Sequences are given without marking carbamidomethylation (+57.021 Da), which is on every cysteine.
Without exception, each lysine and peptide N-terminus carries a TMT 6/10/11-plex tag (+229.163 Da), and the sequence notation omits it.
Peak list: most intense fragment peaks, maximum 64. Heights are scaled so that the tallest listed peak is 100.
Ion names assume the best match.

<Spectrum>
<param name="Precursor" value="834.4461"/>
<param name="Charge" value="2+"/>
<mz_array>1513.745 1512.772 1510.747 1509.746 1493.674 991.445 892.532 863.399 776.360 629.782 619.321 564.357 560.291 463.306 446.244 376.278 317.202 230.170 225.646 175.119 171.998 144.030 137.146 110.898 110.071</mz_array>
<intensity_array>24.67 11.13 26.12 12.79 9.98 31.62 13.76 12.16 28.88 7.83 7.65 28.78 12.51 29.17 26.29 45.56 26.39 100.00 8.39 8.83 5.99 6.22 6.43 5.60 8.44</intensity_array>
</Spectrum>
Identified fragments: 230.170 intact tag; 317.202 b(1); 376.278 y(1); 446.244 b(2); 463.306 y(2); 560.291 b(3); 564.357 y(3); 776.360 b(5); 863.399 b(6); 892.532 y(6); 991.445 b(7)
Suggested sequence: SENSESQLTSK, probability 99%
Modified residues: only the fixed ones
Monoisotopic mass: 1666.8779 Da
Intensity explained: 70%
Source protein: Serine/threonine-protein kinase Nek2 (NEK2, P51955)
Location: 397-407
Species: Homo sapiens
Measured neutral mass: 1666.878 Da
Order not fixed by the main ion series: S4-E5

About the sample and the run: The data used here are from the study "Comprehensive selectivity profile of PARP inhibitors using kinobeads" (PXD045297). The sample was taken from Homo sapiens. The sample: material: lysate mix of HEK293, K-562, HepG2 cells and placenta; method: kinobeads pull-down, TMT labelled. Digestion: trypsin.